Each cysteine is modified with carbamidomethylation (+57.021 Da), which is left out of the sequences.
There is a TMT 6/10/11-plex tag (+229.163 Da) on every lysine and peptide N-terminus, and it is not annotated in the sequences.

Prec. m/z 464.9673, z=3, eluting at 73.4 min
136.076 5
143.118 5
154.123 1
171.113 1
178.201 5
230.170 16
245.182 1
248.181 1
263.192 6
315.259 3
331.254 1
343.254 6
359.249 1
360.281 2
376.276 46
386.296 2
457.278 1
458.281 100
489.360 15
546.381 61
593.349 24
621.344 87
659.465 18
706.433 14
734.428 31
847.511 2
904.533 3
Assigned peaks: immonium Y = 136.076 | int(LG-28) = 143.118 | int(LG) = 171.113 | whole tag = 230.170 | y2^2 = 245.182 | a1 = 315.259 | b1 = 343.254 | y1-17 = 359.249 | y1 = 376.276 | b2 = 458.281 | y2 = 489.360 | y3 = 546.381 | a3 = 593.349 | b3 = 621.344 | y4 = 659.465 | a4 = 706.433 | b4 = 734.428 | b5 = 847.511 | b6 = 904.533
Best candidate: LDYILGLK - confident, 99%
Mods: only the fixed ones | Molecular formula: C61[13C]8H115N11[15N]2O16 | Monoisotopic mass: 1391.8794 Da | Matched intensity: 96% | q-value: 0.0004 | Protein's organism: Mus musculus | Residues whose order the peaks leave open: none

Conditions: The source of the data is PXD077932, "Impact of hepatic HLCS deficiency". Sample: Mus musculus. Protease for the digest: trypsin. Mass spectrometer: Orbitrap Fusion Lumos. Fragmentation method: HCD.